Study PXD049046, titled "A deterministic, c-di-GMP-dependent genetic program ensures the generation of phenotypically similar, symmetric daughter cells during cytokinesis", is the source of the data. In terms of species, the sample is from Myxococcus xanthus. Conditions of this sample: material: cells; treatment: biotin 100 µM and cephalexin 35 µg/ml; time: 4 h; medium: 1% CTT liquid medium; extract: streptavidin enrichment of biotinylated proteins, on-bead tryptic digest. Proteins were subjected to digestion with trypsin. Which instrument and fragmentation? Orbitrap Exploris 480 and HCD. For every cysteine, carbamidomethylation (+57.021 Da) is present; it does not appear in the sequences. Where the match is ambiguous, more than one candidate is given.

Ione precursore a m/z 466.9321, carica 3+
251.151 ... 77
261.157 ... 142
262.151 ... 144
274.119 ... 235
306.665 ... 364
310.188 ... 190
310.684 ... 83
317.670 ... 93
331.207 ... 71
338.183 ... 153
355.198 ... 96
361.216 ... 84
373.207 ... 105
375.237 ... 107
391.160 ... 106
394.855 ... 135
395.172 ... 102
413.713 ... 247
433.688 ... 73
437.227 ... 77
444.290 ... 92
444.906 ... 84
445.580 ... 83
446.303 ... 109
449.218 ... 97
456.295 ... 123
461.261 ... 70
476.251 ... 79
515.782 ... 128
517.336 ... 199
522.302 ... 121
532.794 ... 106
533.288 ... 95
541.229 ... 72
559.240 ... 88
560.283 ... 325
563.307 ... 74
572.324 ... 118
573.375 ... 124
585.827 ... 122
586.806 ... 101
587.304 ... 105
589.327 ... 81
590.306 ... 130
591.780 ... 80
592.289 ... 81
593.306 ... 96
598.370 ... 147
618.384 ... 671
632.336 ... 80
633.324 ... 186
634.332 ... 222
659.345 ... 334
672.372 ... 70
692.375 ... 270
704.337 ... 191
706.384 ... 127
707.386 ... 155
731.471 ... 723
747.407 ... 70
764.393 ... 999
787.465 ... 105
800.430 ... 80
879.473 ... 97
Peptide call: SRRPDVDIVSVR
Certainty: probable
Mods: none
Monoisotopic mass: 1397.7739 Da
Precursor error: +0.4 ppm
Matched intensity: 10%
Taxon: Myxococcus xanthus
Residues the ladder does not order: S1-D5, V6-D7, I8-V9, V11-R12
What each peak is: {"361.22": "y3", "573.38": "y5", "787.47": "y7", "306.67": "b5(2+)", "413.71": "b7(2+)", "563.31": "b10(2+)", "461.26": "parent-NH3(3+)"}